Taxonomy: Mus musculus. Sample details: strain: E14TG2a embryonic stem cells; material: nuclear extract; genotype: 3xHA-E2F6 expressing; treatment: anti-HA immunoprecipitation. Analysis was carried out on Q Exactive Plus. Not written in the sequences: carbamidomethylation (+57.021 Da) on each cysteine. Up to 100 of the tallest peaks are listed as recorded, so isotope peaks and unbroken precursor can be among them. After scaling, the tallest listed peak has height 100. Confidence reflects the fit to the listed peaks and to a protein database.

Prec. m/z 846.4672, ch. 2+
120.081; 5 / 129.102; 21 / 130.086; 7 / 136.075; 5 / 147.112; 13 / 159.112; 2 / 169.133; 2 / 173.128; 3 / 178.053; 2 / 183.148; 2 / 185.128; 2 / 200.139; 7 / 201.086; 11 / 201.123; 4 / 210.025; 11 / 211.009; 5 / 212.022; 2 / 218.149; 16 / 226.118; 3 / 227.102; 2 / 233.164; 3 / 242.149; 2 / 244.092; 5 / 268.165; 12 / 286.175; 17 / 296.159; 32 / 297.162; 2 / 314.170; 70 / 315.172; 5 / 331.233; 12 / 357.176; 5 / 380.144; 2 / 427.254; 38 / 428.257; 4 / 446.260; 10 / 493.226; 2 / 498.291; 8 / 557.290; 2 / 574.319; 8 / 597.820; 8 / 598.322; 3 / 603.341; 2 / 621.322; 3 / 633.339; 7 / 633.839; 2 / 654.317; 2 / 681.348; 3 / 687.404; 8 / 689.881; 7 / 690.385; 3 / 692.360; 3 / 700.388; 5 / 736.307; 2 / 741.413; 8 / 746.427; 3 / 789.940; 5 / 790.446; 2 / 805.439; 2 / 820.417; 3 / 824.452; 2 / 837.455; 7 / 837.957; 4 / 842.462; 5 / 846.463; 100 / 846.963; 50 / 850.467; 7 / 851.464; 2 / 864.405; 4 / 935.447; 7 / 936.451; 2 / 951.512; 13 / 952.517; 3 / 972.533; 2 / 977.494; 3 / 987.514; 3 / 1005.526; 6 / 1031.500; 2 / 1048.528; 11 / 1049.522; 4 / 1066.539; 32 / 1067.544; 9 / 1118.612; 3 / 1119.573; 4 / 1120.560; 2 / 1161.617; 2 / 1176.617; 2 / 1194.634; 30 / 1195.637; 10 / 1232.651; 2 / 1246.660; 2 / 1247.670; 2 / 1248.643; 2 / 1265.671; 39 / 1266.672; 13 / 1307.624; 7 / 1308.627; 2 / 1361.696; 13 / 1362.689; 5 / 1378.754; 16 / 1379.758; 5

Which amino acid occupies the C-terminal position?
K, that is, lysine.

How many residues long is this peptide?
Number of residues: 15.

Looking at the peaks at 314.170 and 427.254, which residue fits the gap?
The peaks are 113.084 apart, matching leucine or isoleucine (L/I) with residue mass 113.084.

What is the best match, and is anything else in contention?
(+42.01)-ASLLAKDTYLQDLAK (confident)

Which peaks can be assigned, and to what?
129.10 y1-H2O, 130.09 y1-NH3, 136.08 immonium Y, 147.11 y1, 185.13 int. LA, 200.14 y2-H2O, 201.09 b2, 201.12 y2-NH3, 218.15 y2, 242.15 int. LQ, 244.09 int. QD, 286.18 a3, 296.16 b3-H2O, 297.16 b3-H2O M+1, 314.17 b3, 315.17 b3 M+1, 331.23 y3, 357.18 int. LQD, 380.14 int. DTY, 427.25 b4, 428.26 b4 M+1, 446.26 y4, 493.23 int. DTYL, 498.29 b5, 557.29 y5-NH3, 574.32 y5, 597.82 y10 2+, 598.32 y10 2+ M+1, 633.34 y11 2+, 633.84 y11 2+ M+1, 681.35 b12 2+, 687.40 y6, 689.88 y12 2+, 690.39 y12 2+ M+1, 741.41 b7, 746.43 y13 2+, 789.94 y14 2+, 790.45 y14 2+ M+1, 824.45 b8-H2O, 837.46 prec-H2O 2+, 837.96 prec-H2O 2+ M+1, 842.46 b8, 846.46 prec 2+, 846.96 prec 2+ M+1, 850.47 y7, 851.46 y7 M+1, 951.51 y8, 952.52 y8 M+1, 987.51 b9-H2O, 1005.53 b9, 1048.53 y9-H2O, 1049.52 y9-H2O M+1, 1066.54 y9, 1067.54 y9 M+1, 1118.61 b10, 1176.62 y10-H2O, 1194.63 y10, 1195.64 y10 M+1, 1246.66 b11, 1247.67 y11-H2O, 1248.64 y11-NH3, 1265.67 y11, 1266.67 y11 M+1, 1361.70 b12, 1362.69 b12 M+1, 1378.75 y12, 1379.76 y12 M+1

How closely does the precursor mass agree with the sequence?
Computed m/z 846.4644, giving +3.4 ppm error.